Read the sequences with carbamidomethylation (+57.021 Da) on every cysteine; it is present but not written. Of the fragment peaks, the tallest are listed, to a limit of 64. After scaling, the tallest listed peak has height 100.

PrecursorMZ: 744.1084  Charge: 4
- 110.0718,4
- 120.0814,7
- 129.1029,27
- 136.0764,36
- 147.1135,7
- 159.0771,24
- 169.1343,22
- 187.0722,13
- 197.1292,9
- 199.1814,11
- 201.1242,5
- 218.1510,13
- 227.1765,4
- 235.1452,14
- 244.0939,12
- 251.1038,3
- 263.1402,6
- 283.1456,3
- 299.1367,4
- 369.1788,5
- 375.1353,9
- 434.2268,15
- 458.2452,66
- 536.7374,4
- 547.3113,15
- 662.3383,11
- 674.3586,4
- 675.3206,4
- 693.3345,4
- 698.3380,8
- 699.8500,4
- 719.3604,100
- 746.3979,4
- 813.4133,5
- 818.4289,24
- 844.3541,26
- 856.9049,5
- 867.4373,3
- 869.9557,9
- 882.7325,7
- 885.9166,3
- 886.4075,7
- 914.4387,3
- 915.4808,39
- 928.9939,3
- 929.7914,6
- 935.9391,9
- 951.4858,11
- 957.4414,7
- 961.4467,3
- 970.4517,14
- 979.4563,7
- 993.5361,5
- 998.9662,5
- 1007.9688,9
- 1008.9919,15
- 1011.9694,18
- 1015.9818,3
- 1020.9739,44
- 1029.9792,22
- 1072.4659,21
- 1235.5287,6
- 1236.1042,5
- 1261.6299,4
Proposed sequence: DAGMKPEDIDYINLHGTSTPVGDISEAK (prob. 99%)
Modifications: none | Theoretical neutral mass: 2972.4073 Da | Precursor error: -1.0 ppm | Matched intensity: 81% | Bonds covered: 21 of 27 | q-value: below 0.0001 | Precursor neutral mass: 2972.404 Da
Matched peaks: [(719.3604, "y7"), (458.2452, "y9++"), (1020.9739, "b19-H2O++"), (915.4808, "y9"), (136.0764, "immonium Y"), (129.1029, "y1-H2O"), (844.3541, "b8"), (818.4289, "y8"), (159.0771, "a2"), (169.1343, "internal-PV-CO"), (1029.9792, "b19++"), (1072.4659, "b10"), (547.3113, "y5"), (434.2268, "y4"), (970.4517, "b18-H2O++"), (218.1510, "y2"), (187.0722, "b2"), (244.0939, "b3"), (662.3383, "y6"), (951.4858, "y18++"), (935.9391, "b17++"), (375.1353, "b4"), (197.1292, "internal-PV"), (869.9557, "y17++"), (957.4414, "b9"), (147.1135, "y1"), (979.4563, "b18++"), (929.7914, "y26+++"), (1235.5287, "b11"), (201.1242, "y2-NH3"), (1236.1042, "y23++"), (813.4133, "y16++"), (369.1788, "internal-PVGD"), (856.9049, "b15++"), (1261.6299, "y13"), (536.7374, "b10++"), (110.0718, "immonium H"), (699.8500, "y14++")]

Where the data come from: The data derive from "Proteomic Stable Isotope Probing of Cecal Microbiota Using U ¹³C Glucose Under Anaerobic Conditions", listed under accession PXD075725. Sample details: organism: mouse cecal microbiota; treatment: 100% U-13C glucose labelling; medium: deoxygenated M9 medium with 0.3 g/L sodium thioglycolate; setting: anaerobic incubation. Enzymatic digestion was performed using trypsin. Instrument: Orbitrap Fusion Lumos (fragmentation by HCD).